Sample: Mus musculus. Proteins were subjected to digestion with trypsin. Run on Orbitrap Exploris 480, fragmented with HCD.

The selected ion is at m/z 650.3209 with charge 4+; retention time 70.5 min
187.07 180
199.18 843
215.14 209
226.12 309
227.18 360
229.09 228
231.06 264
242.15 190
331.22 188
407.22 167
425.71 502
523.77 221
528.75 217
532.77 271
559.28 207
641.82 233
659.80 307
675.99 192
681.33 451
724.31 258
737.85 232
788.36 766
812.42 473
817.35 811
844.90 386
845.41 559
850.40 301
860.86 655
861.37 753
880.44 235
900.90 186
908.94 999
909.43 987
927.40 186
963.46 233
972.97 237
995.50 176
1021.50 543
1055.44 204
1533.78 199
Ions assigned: 331.22: y2+ +RR; 737.85: y12++; 788.36: y13++ +T; 844.90: y14++ +L; 880.44: y15++ +A; 908.94: y16++ +G; 972.97: y17++ +Q; 1021.50: y18++ +P; 681.33: y18+++; 227.18: b2+ +II; 199.18: a2+; 242.15: internal-GAL; 845.41: y14++ iso1
Candidate: IISGGEPQGALTSTMTHNEDLDRR (good)
PTMs: none
Chemical formula: C106H176N34O40S
Protein match: Coiled-coil domain-containing protein 93 (Ccdc93, Q7TQK5)
Residues: 431-454
Observed mass: 2597.254 Da
Residues the ladder does not order: S3-E6, S13-D22